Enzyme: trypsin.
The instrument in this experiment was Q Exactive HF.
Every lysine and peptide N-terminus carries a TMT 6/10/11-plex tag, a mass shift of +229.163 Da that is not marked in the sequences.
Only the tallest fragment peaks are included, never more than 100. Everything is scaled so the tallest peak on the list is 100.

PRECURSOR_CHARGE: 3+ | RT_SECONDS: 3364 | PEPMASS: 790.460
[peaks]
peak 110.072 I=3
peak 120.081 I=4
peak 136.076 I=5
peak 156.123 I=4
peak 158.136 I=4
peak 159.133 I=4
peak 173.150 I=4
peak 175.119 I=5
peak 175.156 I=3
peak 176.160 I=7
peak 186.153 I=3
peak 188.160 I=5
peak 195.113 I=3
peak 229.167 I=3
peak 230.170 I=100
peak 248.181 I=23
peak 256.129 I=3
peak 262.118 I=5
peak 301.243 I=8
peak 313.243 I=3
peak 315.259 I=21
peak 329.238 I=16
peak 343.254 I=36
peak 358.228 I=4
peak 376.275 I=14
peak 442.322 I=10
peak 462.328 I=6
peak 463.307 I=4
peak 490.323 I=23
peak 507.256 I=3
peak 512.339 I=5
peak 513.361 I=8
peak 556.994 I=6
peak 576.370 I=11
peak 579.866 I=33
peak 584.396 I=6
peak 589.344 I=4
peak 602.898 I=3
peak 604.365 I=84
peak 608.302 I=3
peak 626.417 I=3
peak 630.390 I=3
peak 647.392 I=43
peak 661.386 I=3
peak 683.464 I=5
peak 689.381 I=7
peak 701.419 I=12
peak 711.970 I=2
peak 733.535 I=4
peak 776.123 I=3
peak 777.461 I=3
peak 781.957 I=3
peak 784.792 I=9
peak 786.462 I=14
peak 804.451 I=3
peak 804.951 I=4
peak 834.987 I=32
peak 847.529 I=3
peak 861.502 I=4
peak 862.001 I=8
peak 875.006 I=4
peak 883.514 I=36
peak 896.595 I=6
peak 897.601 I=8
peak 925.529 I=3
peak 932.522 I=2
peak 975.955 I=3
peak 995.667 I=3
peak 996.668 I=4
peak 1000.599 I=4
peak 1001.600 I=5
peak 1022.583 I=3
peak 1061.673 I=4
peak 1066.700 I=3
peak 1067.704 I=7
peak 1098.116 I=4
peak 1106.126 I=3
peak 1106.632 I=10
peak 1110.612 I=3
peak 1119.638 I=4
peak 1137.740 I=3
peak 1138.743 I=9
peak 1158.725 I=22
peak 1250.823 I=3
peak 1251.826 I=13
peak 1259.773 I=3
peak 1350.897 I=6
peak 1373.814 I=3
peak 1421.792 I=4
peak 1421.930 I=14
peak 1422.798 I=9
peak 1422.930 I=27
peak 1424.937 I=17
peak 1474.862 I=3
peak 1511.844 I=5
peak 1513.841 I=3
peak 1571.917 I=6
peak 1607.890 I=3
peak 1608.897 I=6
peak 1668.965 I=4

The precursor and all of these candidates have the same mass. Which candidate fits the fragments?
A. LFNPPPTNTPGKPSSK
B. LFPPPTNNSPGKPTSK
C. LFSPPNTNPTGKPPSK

The answer is A.

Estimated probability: 99%
Interpreted peaks:
230.170 intact tag
604.365 b3
647.392 y4
343.254 b1
883.514 y13++
579.866 y7++
834.987 y12++
490.323 b2
1158.725 y7
315.259 a1
786.462 y11++
376.275 y1
701.419 b4
576.370 a3
784.792 prec-NH3+++
862.001 b12++
1571.917 y11
462.328 a2
262.118 internal-FN
512.339 internal-PGK
1061.673 y6
1668.965 y12
463.307 y2
875.006 y13-NH3++
589.344 y13+++
120.081 Imm-F
630.390 y8++
195.113 internal-PP
1110.612 b8
1259.773 y8
1373.814 y9
608.302 internal-PPPTNT
777.461 y11-H2O++
256.129 internal-TPG
507.256 internal-PPPTN
1474.862 y10